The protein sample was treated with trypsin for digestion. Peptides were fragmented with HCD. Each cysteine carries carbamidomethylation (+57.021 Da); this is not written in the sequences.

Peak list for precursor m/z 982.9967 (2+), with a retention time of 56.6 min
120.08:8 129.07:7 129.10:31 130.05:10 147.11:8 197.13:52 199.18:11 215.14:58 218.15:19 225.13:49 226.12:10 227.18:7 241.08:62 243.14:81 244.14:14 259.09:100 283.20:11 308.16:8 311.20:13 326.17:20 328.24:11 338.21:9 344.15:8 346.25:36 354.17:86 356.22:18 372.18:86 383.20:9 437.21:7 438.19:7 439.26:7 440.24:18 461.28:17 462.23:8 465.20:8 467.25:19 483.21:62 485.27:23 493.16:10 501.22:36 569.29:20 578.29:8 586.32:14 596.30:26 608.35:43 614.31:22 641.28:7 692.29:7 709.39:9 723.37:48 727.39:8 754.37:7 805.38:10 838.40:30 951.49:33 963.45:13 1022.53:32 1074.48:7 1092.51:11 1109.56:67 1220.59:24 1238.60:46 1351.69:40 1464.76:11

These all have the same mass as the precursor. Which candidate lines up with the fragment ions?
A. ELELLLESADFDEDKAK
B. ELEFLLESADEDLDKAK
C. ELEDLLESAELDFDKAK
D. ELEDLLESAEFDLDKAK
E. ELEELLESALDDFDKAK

It's E: ELEELLESALDDFDKAK. How many b and y ions does each candidate match? 7 for A, 6 for B, 8 for C, 6 for D and 18 for E.

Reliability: confident, 99%
What each peak is:
int EE 259.09
b3-H2O 354.17
b3 372.18
b2 243.14
y10 1109.56
int EE-H2O 241.08
b4-H2O 483.21
a2 215.14
b2-H2O 225.13
y6 723.37
y11 1238.60
y5 608.35
y12 1351.69
b4 501.22
y3 346.25
y8 951.49
y9 1022.53
y1-H2O 129.10
y7 838.40
b5-H2O 596.30
y11-H2O 1220.59
int LEEL 485.27
b5 614.31
y2 218.15
int ELL 356.22
y4 461.28
a5 586.32
y13 1464.76
y3-H2O 328.24
int LL-CO 199.18
int DDFD 493.16
b6-H2O 709.39
int ELL-H2O 338.21
b6 727.39
y1 147.11
int LDD 344.15
imm(F) 120.08
int LL 227.18